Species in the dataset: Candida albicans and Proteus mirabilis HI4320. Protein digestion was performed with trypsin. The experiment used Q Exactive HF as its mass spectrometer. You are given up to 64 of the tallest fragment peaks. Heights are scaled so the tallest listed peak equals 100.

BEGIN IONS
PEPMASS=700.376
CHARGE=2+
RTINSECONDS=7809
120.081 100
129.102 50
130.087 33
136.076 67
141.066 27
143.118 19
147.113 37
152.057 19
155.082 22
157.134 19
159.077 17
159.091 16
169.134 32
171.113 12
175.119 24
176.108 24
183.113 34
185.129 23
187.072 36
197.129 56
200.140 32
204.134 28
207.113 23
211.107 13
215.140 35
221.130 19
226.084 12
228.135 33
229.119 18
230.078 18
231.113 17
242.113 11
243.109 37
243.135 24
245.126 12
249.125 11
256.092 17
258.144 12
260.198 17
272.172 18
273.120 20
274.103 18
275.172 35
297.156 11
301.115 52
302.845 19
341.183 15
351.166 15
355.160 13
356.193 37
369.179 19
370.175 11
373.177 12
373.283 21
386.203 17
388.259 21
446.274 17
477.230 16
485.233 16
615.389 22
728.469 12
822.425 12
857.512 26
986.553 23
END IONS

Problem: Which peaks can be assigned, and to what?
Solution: 129.10 y1-H2O, 130.09 y1-NH3, 147.11 y1, 159.08 a2, 187.07 b2, 260.20 y2, 273.12 a3, 301.12 b3, 356.19 internal-INQ, 373.28 y3, 615.39 y5, 728.47 y6, 857.51 y7, 986.55 y8

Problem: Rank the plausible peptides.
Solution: {"ADNLEEINQLLK": 0.99}

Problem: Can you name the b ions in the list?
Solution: b2 and b3.

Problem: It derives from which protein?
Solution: tRNA uridine 5-carboxymethylaminomethyl modification enzyme MnmG (mnmG, B4F0D8, Proteus mirabilis), residues 489 to 500.